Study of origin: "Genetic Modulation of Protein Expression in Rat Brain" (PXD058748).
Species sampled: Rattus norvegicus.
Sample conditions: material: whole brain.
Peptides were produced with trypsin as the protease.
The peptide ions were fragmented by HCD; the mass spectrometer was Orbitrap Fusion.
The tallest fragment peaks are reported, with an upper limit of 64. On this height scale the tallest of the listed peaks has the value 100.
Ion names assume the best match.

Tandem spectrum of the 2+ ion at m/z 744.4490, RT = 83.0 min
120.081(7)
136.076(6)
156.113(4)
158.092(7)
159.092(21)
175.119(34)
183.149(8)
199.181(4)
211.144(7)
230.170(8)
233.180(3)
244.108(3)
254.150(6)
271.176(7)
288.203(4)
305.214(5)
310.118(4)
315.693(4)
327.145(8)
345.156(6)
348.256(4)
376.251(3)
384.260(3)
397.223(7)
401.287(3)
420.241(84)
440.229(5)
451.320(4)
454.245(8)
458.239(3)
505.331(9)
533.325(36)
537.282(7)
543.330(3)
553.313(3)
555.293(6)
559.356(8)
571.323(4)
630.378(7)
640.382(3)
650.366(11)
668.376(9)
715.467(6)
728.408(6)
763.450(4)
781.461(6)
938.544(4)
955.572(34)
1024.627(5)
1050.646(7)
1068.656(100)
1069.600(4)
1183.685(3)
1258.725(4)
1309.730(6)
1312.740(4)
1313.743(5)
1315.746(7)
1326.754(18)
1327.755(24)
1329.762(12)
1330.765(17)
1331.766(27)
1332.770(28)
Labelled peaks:
- 175.12: y1
- 288.20: y2
- 401.29: y3
- 559.36: y5
- 955.57: y8
- 1068.66: y9
- 420.24: b1
- 533.33: b2
- 630.38: b3
- 158.09: y1-NH3
- 271.18: y2-NH3
- 384.26: y3-NH3
- 728.41: y6-NH3
- 938.54: y8-NH3
- 1050.65: y9-H2O
- 1069.60: b7-H2O
- 505.33: a2
- 183.15: internal-IP-CO
- 211.14: internal-IP
- 244.11: internal-WG
- 327.15: internal-WGT-H2O
- 345.16: internal-WGT
- 397.22: internal-PIW
- 454.25: internal-PIWG
- 458.24: internal-IWGT
- 555.29: internal-PIWGT
- 668.38: internal-PIWGTL
- 159.09: immonium W
- 305.21: intact tag
Likeliest peptide: [+304.2071]-DIPIWGTLIR (99%)
Elemental formula: C64[13C]7H115N15[15N]2O17
Taxon: Rattus norvegicus
Neutral mass: 1486.883 Da